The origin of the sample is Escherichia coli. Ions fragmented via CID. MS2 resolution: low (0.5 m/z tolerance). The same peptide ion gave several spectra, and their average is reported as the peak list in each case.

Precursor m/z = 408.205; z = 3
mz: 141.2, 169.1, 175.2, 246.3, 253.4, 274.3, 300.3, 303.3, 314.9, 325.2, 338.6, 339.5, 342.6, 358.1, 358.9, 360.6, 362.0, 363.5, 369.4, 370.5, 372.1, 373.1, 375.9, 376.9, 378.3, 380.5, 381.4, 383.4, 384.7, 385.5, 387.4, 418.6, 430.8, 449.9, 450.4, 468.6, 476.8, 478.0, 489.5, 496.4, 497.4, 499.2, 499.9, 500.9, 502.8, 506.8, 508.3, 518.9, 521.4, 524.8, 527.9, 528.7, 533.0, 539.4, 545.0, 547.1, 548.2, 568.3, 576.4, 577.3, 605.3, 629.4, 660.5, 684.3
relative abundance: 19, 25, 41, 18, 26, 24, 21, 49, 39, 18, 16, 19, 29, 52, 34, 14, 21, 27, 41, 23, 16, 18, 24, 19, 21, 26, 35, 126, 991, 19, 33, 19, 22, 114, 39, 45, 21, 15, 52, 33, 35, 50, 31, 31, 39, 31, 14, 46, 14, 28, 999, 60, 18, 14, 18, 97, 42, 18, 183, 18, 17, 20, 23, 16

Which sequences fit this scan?
APGVTLHC[Carbamidomethyl]PDR, probability 0.99

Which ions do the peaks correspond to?
175.2 → y1
387.4 → y3
547.1 → y4
449.9 → y7++
527.9 → y9++
576.4 → y10++
384.7 → y10+++
169.1 → b2
548.2 → y4 isotope

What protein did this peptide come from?
2-octaprenyl-6-methoxyphenol hydroxylase (ubiH, P25534), residues 122 to 132.

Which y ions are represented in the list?
y1, y3, y4, y7, y9 and y10.

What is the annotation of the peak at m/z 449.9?
The ion y7++ accounts for m/z 449.9: the last 7 residues (TLHCPDR), charge 2+.

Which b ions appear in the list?
b2.